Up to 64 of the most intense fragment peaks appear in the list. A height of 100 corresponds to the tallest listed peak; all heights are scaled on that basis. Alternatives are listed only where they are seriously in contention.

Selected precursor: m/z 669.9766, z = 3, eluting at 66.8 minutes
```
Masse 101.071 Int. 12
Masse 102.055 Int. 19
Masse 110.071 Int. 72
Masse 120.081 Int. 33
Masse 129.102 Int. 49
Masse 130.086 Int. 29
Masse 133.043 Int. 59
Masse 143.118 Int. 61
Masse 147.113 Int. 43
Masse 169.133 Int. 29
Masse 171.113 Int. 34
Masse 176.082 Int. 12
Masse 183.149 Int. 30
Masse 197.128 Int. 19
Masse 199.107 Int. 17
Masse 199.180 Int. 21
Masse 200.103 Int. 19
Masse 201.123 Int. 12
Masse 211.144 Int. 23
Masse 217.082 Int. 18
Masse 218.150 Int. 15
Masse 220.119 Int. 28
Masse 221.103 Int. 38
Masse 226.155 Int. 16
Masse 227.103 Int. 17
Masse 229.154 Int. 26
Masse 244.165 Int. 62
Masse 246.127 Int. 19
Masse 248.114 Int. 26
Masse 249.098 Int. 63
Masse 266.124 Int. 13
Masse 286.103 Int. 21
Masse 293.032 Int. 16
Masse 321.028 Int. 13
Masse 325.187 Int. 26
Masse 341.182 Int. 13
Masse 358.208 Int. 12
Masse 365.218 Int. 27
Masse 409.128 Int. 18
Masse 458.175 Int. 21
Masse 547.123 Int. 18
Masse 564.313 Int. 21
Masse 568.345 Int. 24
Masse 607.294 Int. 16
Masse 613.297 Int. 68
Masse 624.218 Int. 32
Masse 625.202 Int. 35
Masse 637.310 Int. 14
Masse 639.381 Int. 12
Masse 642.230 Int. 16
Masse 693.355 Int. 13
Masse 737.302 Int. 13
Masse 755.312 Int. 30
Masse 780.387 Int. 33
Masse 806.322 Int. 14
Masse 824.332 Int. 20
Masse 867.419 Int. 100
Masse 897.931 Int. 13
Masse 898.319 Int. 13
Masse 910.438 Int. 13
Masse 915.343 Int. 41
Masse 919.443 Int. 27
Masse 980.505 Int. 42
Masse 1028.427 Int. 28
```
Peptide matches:
  QHC[+57.0215]TDIC[+57.0215]IISSEAQFAK [fairly confident]
Modified residues: carbamidomethylation on C3 and carbamidomethylation on C7; Formula: C84H134N24O29S2; Calculated monoisotopic mass: 2006.9190 Da; Precursor mass error: -5.5 ppm; Bonds covered: 12 of 16; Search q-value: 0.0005; Measured neutral mass: 2006.908 Da; Stretches of unproven order: Q1-H2, C3-D5, A13-Q14
Peaks accounted for:
- a1, 101.071
- E immonium, 102.055
- H immonium, 110.071
- F immonium, 120.081
- y1-H2O, 129.102
- y1-NH3, 130.086
- C(cam) immonium, 133.043
- y1, 147.113
- internal AQ, 200.103
- y2-NH3, 201.123
- internal TD, 217.082
- y2, 218.150
- b2-H2O, 248.114
- b2-NH3, 249.098
- b2, 266.124
- y3, 365.218
- b3-NH3, 409.128
- b7^2, 458.175
- y5, 564.313
- b5-H2O, 624.218
- b5-NH3, 625.202
- b5, 642.230
- y6, 693.355
- b6-H2O, 737.302
- b6, 755.312
- y7, 780.387
- y8, 867.419
- b7-NH3, 898.319
- b7, 915.343
- y9, 980.505
- b8, 1028.427

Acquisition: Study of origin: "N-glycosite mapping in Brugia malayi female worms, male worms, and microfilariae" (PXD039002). Sample species: Brugia malayi. Sample details: material: microfilariae; time: microfilariae; treatment: PNGase F deglycosylation in 18O water; extract: total tryptic peptides (no enrichment). Peptides were produced with trypsin as the protease. The mass spectrometer used was Q Exactive, with HCD as the fragmentation method.